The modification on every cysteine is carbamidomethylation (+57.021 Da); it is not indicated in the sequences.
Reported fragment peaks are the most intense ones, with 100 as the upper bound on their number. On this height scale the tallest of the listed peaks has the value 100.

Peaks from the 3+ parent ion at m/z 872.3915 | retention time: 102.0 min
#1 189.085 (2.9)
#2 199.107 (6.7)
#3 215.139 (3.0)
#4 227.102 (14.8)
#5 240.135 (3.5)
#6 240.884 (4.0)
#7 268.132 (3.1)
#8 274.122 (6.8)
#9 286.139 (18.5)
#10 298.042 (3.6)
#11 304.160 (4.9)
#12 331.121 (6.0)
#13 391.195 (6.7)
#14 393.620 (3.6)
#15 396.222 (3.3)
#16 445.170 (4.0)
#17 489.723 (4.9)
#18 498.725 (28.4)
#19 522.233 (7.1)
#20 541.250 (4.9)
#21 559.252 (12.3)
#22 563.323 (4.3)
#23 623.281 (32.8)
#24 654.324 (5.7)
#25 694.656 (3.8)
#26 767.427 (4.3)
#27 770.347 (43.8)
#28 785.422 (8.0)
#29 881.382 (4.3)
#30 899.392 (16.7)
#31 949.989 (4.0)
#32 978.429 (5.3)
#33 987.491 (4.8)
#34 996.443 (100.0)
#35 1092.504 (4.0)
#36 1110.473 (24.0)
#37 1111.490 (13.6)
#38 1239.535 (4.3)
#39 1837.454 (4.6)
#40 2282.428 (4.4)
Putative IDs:
  EGVLCLLSDSTNSENPEFTMSER: very high
Modifications: only the fixed ones
Monoisotopic mass: 2614.1527 Da
Mass error: -0.0 ppm
Bond coverage: 13 of 22
Protein: Ribonuclease J1 (rnjA, Q45493)
Protein positions: 187-209
Neutral mass: 2614.153 Da
Matched peaks: 189.085 -> int. ST, 199.107 -> int. PE-28, 227.102 -> int. PE, 268.132 -> b3-18, 274.122 -> int. LC, 286.139 -> b3, 304.160 -> y2, 331.121 -> int. NSE, 391.195 -> y3, 445.170 -> int. NSEN, 489.723 -> y8-18^2+, 498.725 -> y8^2+, 522.233 -> y4, 559.252 -> b5, 623.281 -> y5, 654.324 -> b6-18, 770.347 -> y6, 785.422 -> b7, 881.382 -> y7-18, 899.392 -> y7, 978.429 -> y8-18, 987.491 -> b9, 996.443 -> y8, 1110.473 -> y9, 1239.535 -> y10

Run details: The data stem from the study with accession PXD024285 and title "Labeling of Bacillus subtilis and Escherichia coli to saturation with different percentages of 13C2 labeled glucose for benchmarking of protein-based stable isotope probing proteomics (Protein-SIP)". Organisms in this study: Escherichia coli and Bacillus subtilis subsp. subtilis 6051-HGW. Benchmark for protein-based stable isotope probing: Escherichia coli and Bacillus subtilis pure cultures were grown to saturation labeling with glucose in which 0 to 10% was replaced by single-carbon labeled 13C2 glucose (eight levels, triplicate cultures). Proteomes were measured to test algorithms estimating 13C content of peptides. Conditions of this sample: strain: ATCC 6051; material: cells; medium: Bacillus minimal medium with glucose; treatment: glucose-2-13C labeling; dose: 0% 13C2 glucose (natural abundance). For digestion, trypsin was used. For these measurements the instrument was Q Exactive Plus and fragmentation was done by HCD.